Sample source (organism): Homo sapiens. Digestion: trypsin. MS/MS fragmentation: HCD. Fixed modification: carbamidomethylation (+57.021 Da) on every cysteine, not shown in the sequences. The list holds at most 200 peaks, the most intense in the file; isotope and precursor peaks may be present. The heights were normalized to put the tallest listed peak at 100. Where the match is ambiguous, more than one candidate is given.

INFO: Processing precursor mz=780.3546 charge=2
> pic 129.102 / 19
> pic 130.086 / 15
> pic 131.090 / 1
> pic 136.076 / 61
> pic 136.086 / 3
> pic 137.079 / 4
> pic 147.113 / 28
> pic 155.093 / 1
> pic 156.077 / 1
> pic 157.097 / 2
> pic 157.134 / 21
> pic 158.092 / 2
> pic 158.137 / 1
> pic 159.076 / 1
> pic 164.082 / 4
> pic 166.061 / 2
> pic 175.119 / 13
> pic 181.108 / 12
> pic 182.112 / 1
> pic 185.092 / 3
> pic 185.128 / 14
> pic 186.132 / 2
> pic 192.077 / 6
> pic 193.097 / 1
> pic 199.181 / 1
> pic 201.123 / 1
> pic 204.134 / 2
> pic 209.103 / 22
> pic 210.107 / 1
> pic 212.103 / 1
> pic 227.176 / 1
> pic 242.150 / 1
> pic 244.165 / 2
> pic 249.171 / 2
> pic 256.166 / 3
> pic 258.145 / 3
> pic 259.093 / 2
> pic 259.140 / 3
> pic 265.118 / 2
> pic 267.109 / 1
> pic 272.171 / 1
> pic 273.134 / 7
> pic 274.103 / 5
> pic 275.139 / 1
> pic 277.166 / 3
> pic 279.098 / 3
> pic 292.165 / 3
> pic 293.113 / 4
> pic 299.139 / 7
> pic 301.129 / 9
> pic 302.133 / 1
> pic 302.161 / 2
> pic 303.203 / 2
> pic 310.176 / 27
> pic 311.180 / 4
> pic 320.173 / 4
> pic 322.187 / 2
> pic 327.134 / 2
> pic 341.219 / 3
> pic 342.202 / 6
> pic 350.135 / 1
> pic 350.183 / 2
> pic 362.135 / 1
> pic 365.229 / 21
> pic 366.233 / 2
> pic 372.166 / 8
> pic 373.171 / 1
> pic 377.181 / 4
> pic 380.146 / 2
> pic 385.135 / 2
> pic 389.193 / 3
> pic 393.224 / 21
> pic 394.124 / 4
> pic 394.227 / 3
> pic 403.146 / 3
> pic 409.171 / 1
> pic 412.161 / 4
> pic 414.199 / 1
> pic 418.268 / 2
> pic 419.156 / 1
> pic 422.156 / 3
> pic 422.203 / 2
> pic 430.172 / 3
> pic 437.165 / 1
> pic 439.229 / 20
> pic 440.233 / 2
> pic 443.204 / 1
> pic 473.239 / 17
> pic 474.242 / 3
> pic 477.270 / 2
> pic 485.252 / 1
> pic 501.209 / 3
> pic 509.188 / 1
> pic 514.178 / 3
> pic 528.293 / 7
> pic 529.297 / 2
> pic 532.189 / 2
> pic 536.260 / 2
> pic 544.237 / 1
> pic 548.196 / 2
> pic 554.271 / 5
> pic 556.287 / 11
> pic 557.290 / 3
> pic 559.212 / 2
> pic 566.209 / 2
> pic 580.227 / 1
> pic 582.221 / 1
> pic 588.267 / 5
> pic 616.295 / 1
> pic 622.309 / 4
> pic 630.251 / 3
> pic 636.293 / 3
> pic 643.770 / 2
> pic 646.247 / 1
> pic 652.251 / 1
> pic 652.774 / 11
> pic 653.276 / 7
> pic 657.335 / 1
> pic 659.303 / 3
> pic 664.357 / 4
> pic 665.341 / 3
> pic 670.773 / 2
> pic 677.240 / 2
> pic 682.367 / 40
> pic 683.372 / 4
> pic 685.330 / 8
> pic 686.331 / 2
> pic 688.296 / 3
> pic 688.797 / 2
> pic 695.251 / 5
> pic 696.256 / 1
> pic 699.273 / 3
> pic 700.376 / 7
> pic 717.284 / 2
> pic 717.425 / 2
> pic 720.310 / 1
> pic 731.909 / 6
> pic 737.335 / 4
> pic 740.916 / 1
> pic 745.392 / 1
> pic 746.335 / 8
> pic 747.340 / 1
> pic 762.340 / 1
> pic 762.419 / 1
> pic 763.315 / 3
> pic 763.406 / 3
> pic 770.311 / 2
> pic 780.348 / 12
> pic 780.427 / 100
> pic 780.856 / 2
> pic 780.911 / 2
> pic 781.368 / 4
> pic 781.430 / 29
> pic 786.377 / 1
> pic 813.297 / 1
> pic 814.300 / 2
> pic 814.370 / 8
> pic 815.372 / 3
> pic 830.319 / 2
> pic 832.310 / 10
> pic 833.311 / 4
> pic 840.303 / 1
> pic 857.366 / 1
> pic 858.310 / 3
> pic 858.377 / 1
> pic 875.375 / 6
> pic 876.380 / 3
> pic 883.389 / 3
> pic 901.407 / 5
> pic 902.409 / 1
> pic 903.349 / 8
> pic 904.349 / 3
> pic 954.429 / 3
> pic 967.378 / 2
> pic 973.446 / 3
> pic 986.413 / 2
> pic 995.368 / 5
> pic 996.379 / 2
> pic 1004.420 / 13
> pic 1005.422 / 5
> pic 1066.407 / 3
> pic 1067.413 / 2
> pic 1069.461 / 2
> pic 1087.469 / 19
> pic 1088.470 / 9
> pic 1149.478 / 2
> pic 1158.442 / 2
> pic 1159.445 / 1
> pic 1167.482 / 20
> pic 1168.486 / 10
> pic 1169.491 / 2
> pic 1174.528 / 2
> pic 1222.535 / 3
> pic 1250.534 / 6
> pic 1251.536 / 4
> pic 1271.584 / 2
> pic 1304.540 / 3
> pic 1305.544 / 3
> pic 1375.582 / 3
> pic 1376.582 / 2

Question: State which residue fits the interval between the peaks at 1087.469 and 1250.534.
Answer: The observed gap, 163.065, agrees with the residue mass of tyrosine (Y), 163.063.

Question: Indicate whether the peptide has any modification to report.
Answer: Yes, as follows: deamidation on Q7.

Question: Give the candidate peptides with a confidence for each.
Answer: AIAHYEQ[Deamidated]SADYYK, probability 99%

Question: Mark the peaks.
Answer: 129.102 (y1-H2O), 130.086 (y1-NH3), 131.090 (y1-NH3 13C), 136.076 (Imm-Y), 137.079 (Imm-Y 13C), 147.113 (y1), 157.134 (a2), 158.137 (a2 13C), 159.076 (internal SA), 181.108 (internal AH-CO), 182.112 (internal AH-CO 13C), 185.128 (b2), 186.132 (b2 13C), 209.103 (internal AH), 210.107 (internal AH 13C), 256.166 (b3), 259.093 (internal EQ[Deamidated]), 265.118 (internal YE-CO), 273.134 (internal HY-CO), 274.103 (internal SAD), 279.098 (internal DY), 292.165 (y2-H2O), 293.113 (internal YE), 299.139 (internal YY-CO), 301.129 (internal HY), 302.133 (internal HY 13C), 310.176 (y2), 311.180 (y2 13C), 322.187 (internal IAH), 327.134 (internal YY), 350.135 (internal ADY), 365.229 (a4), 366.233 (a4 13C), 372.166 (internal AHY), 373.171 (internal AHY 13C), 393.224 (b4), 394.227 (b4 13C), 403.146 (internal Q[Deamidated]SAD), 412.161 (internal HYE-H2O), 422.156 (internal YEQ[Deamidated]), 430.172 (internal HYE), 437.165 (internal SADY), 473.239 (y3), 474.242 (y3 13C), 485.252 (internal IAHY), 501.209 (internal AHYE), 509.188 (internal YEQ[Deamidated]S), 528.293 (a5), 529.297 (a5 13C), 544.237 (b10++), 556.287 (b5), 557.290 (b5 13C), 559.212 (internal HYEQ[Deamidated]), 588.267 (y4), 643.770 (y10-H2O++), 652.774 (y10++), 653.276 (y10++ 13C), 657.335 (a6), 659.303 (y5), 685.330 (b6), 686.331 (b6 13C), 688.296 (y11++), 688.797 (y11++ 13C), 746.335 (y6), 747.340 (y6 13C), 786.377 (a7), 814.370 (b7), 815.372 (b7 13C), 857.366 (y7-H2O), 875.375 (y7), 876.380 (y7 13C), 883.389 (b8-H2O), 901.407 (b8), 902.409 (b8 13C), 954.429 (b9-H2O), 986.413 (y8-H2O), 1004.420 (y8), 1005.422 (y8 13C), 1069.461 (b10-H2O), 1087.469 (b10), 1088.470 (b10 13C), 1149.478 (y9-H2O), 1167.482 (y9), 1168.486 (y9 13C), 1169.491 (y9 13C2), 1222.535 (a11), 1250.534 (b11), 1251.536 (b11 13C), 1304.540 (y10), 1305.544 (y10 13C), 1375.582 (y11), 1376.582 (y11 13C)